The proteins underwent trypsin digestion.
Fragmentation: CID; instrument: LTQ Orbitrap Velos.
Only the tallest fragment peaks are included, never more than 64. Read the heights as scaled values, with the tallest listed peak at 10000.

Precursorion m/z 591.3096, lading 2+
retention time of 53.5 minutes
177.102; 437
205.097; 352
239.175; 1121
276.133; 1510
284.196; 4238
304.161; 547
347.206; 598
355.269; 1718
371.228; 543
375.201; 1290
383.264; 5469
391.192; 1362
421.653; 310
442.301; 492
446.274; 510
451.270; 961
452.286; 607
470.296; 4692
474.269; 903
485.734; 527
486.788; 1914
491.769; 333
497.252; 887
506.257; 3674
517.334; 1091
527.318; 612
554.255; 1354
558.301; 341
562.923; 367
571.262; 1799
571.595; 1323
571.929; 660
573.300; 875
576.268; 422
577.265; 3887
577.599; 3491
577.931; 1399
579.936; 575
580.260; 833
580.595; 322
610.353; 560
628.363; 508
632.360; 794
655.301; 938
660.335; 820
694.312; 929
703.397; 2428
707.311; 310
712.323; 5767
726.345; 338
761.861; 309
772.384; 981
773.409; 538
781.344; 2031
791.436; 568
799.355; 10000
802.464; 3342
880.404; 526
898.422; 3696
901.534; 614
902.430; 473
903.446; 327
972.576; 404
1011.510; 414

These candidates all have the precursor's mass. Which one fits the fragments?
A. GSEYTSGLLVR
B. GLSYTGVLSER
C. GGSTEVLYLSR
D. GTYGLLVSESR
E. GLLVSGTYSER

E

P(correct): 99%
Peak annotations:
m/z 284.196: b(3)
m/z 304.161: y(2)
m/z 355.269: a(4)
m/z 383.264: b(4)
m/z 391.192: y(3)
m/z 442.301: a(5)
m/z 452.286: b(5)-H2O
m/z 470.296: b(5)
m/z 497.252: y(9)-H2O²⁺
m/z 506.257: y(9)²⁺
m/z 527.318: b(6)
m/z 554.255: y(4)
m/z 610.353: b(7)-H2O
m/z 628.363: b(7)
m/z 655.301: y(5)
m/z 694.312: y(6)-H2O
m/z 712.323: y(6)
m/z 773.409: b(8)-H2O
m/z 781.344: y(7)-H2O
m/z 799.355: y(7)
m/z 880.404: y(8)-H2O
m/z 898.422: y(8)
m/z 1011.510: y(9)